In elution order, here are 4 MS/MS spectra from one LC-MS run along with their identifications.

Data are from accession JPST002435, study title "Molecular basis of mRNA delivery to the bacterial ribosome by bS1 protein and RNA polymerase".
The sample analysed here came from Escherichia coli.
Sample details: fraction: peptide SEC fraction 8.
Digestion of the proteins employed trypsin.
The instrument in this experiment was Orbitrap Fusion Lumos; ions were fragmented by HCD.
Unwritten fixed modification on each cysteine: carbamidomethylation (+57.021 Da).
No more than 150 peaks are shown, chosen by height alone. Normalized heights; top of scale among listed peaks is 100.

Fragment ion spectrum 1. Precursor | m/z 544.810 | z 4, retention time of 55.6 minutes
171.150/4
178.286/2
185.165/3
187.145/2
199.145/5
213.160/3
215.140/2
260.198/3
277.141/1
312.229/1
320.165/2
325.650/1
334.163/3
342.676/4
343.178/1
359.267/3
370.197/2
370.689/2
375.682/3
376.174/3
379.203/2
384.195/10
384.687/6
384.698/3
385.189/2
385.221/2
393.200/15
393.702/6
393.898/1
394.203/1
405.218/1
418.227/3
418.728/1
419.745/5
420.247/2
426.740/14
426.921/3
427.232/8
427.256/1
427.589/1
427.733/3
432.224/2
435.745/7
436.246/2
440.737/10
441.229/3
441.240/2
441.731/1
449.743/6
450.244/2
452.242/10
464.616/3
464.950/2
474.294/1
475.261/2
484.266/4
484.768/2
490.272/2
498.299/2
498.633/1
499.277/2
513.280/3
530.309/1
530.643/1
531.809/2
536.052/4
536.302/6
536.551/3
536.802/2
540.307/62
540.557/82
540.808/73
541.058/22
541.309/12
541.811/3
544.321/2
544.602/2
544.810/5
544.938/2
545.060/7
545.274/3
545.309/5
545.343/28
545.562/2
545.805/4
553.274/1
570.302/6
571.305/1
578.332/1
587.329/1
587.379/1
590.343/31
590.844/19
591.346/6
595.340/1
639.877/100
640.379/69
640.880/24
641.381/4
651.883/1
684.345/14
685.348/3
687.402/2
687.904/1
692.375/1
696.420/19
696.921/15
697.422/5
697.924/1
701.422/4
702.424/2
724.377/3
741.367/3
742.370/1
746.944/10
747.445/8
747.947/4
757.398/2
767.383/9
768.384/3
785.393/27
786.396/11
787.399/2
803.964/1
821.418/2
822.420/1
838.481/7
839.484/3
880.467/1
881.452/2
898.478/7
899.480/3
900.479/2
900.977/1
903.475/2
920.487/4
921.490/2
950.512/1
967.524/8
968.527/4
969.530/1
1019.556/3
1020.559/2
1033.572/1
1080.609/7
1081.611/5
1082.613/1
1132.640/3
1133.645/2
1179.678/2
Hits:
* LRDQGNTIVVIEHNLDVIK | 99%
Fragment assignments: 171.150 VV-CO internal, 185.165 IV-CO internal, 187.145 TI-CO internal, 199.145 VV internal, 213.160 IV internal, 215.140 TI internal, 260.198 y2, 277.141 b5-NH3²⁺, 312.229 IVV internal, 334.163 b6-NH3²⁺, 342.676 b6²⁺, 343.178 b6²⁺ M+1, 359.267 y3, 384.195 b7-H2O²⁺, 384.687 b7-NH3²⁺, 384.698 b7-H2O²⁺ M+1, 385.189 b7-NH3²⁺ M+1, 385.221 b3, 393.200 b7²⁺, 393.702 b7²⁺ M+1, 393.898 y10³⁺, 394.203 b7²⁺ M+2, 419.745 y7²⁺, 420.247 y7²⁺ M+1, 426.921 y11³⁺, 427.256 y11³⁺ M+1, 427.589 y11³⁺ M+2, 440.737 b8-H2O²⁺, 441.229 b8-NH3²⁺, 441.240 b8-H2O²⁺ M+1, 441.731 b8-NH3²⁺ M+1, 449.743 b8²⁺, 450.244 b8²⁺ M+1, 464.616 y12³⁺, 464.950 y12³⁺ M+1, 474.294 y4, 475.261 y8-H2O²⁺, 484.266 y8²⁺, 484.768 y8²⁺ M+1, 490.272 b9-H2O²⁺, 498.299 y13³⁺, 498.633 y13³⁺ M+1, 499.277 b9²⁺, 513.280 b4, 531.809 y9-H2O²⁺, 540.307 prec-H2O⁴⁺, 540.557 prec-NH3⁴⁺, 540.808 y9²⁺, 541.309 y9²⁺ M+1, 541.811 y9²⁺ M+2, 544.810 prec⁴⁺, 545.060 prec⁴⁺ M+1, 545.309 prec⁴⁺ M+2, 545.562 prec⁴⁺ M+3, 553.274 b5-NH3, 570.302 b5, 571.305 b5 M+1, 587.379 y5, 590.343 y10²⁺, 590.844 y10²⁺ M+1, 591.346 y10²⁺ M+2, 639.877 y11²⁺, 640.379 y11²⁺ M+1, 640.880 y11²⁺ M+2, 641.381 y11²⁺ M+3, 684.345 b6, 685.348 b6 M+1, 696.420 y12²⁺, 696.921 y12²⁺ M+1, 697.422 y12²⁺ M+2, 697.924 y12²⁺ M+3, 701.422 y6, 702.424 y6 M+1, 746.944 y13²⁺, 747.445 y13²⁺ M+1, 747.947 y13²⁺ M+2, 757.398 a7, 767.383 b7-H2O, 768.384 b7-H2O M+1, 785.393 b7, 786.396 b7 M+1, 787.399 b7 M+2, 803.964 y14²⁺, 838.481 y7, 839.484 y7 M+1, 880.467 b8-H2O, 881.452 b8-NH3, 898.478 b8, 899.480 b8 M+1, 900.479 b8 M+2, 967.524 y8, 968.527 y8 M+1, 969.530 y8 M+2, 1080.609 y9, 1081.611 y9 M+1, 1082.613 y9 M+2, 1179.678 y10

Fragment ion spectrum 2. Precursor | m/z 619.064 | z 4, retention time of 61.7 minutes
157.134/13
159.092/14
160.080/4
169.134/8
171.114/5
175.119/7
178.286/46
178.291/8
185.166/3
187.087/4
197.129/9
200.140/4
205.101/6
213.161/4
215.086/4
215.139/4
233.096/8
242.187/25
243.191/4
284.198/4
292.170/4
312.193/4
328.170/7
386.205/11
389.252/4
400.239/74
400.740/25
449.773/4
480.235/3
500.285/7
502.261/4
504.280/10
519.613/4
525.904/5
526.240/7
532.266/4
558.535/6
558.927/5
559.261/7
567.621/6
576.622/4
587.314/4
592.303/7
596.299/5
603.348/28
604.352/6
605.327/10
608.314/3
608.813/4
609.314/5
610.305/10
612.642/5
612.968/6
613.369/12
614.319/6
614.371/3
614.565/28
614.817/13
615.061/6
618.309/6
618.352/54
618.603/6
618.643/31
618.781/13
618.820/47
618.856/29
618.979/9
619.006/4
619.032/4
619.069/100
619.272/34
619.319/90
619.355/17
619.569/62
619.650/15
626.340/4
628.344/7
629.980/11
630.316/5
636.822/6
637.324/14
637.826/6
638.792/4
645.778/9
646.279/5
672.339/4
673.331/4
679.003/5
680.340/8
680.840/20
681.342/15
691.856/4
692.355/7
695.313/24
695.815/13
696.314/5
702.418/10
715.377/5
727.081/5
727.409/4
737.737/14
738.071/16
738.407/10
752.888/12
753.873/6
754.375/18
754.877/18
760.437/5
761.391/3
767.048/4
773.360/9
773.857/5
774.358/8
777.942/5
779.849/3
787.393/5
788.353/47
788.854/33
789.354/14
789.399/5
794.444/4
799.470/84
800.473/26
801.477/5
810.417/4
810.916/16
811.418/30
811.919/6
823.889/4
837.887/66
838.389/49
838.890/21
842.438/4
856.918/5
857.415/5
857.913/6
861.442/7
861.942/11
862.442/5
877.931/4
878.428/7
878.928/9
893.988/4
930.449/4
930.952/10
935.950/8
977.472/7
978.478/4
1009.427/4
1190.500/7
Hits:
* GKAEPGDKTMCDVWVPVVESLR | 90%
Fragment assignments: 159.092 imm. W, 175.119 y1, 386.205 b4, 400.239 y7²⁺, 400.740 y7²⁺ M+1, 449.773 y8²⁺, 504.280 y4, 525.904 b14³⁺, 526.240 b14³⁺ M+1, 558.927 b15³⁺, 559.261 b15³⁺ M+1, 603.348 y5, 604.352 y5 M+1, 614.565 prec-H2O⁴⁺, 614.817 prec-H2O⁴⁺ M+1, 645.778 b12²⁺, 646.279 b12²⁺ M+1, 695.313 b13²⁺, 695.815 b13²⁺ M+1, 696.314 b13²⁺ M+2, 702.418 y6, 767.048 b21³⁺, 788.353 b14²⁺, 788.854 b14²⁺ M+1, 789.354 b14²⁺ M+2, 799.470 y7, 800.473 y7 M+1, 801.477 y7 M+2, 837.887 b15²⁺, 838.389 b15²⁺ M+1, 838.890 b15²⁺ M+2, 935.950 b17²⁺

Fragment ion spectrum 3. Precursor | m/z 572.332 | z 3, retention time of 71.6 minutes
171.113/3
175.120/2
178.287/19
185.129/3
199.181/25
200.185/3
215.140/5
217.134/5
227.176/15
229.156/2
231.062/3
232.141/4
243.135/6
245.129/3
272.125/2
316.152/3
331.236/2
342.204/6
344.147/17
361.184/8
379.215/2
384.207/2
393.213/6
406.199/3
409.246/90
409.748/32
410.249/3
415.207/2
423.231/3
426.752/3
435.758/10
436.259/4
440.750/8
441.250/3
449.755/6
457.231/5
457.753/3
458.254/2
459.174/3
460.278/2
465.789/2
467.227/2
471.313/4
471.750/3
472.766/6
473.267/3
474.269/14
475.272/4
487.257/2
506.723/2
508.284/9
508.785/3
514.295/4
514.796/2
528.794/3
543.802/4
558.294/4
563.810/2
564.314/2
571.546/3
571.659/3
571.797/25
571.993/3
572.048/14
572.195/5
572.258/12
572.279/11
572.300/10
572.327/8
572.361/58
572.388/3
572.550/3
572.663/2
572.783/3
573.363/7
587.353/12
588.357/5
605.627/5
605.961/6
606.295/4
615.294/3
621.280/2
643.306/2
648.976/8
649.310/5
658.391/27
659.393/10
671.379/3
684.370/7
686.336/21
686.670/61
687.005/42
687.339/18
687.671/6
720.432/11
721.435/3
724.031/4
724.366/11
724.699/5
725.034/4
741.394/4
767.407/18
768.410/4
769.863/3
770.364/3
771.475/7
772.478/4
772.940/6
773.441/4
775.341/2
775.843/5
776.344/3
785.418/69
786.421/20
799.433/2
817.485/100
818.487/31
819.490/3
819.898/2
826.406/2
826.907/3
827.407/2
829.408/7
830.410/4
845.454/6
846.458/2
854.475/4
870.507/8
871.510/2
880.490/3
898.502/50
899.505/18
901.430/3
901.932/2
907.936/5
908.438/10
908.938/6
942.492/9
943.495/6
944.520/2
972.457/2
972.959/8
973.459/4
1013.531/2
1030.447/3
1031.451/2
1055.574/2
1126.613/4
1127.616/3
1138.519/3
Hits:
* AVLREDTIPFLEALK | 99%
Fragment assignments: 171.113 b2, 185.129 AL internal, 215.140 TI internal, 217.134 PF-CO internal, 243.135 LE internal, 245.129 PF internal, 331.236 y3, 384.207 b7-H2O²⁺, 393.213 b7²⁺, 409.246 y7²⁺, 409.748 y7²⁺ M+1, 410.249 y7²⁺ M+2, 440.750 b8-H2O²⁺, 441.250 b8-H2O²⁺ M+1, 449.755 b8²⁺, 460.278 y4, 465.789 y8²⁺, 487.257 PFLE internal, 558.294 PFLEA internal, 671.379 PFLEAL internal, 684.370 b6, 720.432 y6, 721.435 y6 M+1, 767.407 b7-H2O, 768.410 b7-H2O M+1, 772.940 y13²⁺, 773.441 y13²⁺ M+1, 785.418 b7, 786.421 b7 M+1, 817.485 y7, 818.487 y7 M+1, 819.490 y7 M+2, 870.507 a8, 871.510 a8 M+1, 880.490 b8-H2O, 898.502 b8, 899.505 b8 M+1

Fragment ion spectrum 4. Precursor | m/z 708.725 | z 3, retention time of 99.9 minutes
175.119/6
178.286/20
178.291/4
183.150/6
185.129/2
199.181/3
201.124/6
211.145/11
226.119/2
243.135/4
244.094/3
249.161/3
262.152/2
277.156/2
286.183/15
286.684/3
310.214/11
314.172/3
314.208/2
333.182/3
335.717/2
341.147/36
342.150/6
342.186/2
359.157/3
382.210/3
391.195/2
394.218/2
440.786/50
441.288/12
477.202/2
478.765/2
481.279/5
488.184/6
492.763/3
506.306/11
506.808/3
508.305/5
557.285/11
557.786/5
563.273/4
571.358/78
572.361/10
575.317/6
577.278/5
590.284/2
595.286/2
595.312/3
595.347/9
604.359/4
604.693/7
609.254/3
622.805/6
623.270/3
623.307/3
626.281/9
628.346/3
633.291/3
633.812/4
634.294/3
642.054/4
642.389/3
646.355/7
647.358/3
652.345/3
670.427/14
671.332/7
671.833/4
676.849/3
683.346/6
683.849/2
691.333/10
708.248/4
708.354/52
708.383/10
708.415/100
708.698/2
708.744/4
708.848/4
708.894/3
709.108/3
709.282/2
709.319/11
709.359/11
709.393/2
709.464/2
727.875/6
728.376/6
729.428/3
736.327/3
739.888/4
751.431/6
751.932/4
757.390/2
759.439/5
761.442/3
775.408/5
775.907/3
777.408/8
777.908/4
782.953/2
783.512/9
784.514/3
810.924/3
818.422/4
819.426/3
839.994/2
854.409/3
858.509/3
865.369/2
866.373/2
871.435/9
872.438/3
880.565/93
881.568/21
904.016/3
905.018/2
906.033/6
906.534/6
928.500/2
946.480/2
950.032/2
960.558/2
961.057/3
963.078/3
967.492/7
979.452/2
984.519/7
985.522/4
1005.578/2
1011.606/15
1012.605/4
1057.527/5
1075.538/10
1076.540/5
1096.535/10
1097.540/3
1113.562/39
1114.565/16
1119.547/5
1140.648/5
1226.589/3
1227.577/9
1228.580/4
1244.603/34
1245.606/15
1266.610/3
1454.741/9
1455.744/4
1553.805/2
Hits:
* GPLNVFENIEMPLVPVLSR | 98%
Fragment assignments: 175.119 y1, 183.150 PL-CO internal, 201.124 LS internal, 211.145 PL internal, 243.135 IE internal, 244.094 EN internal, 262.152 y2, 286.183 y5²⁺, 286.684 y5²⁺ M+1, 310.214 PLV internal, 335.717 y6²⁺, 342.186 MPL internal, 382.210 b4, 440.786 y8²⁺, 441.288 y8²⁺ M+1, 481.279 b5, 506.306 y9²⁺, 506.808 y9²⁺ M+1, 571.358 y5, 572.361 y5 M+1, 628.346 b6, 670.427 y6, 757.390 b7, 783.512 y7, 784.514 y7 M+1, 854.409 b8-NH3, 871.435 b8, 872.438 b8 M+1, 880.565 y8, 881.568 y8 M+1, 967.492 b9-NH3, 984.519 b9, 985.522 b9 M+1, 1011.606 y9, 1012.605 y9 M+1, 1096.535 b10-NH3, 1097.540 b10-NH3 M+1, 1113.562 b10, 1114.565 b10 M+1, 1140.648 y10, 1226.589 b11-H2O, 1227.577 b11-NH3, 1228.580 b11-NH3 M+1, 1244.603 b11, 1245.606 b11 M+1, 1454.741 b13, 1455.744 b13 M+1, 1553.805 b14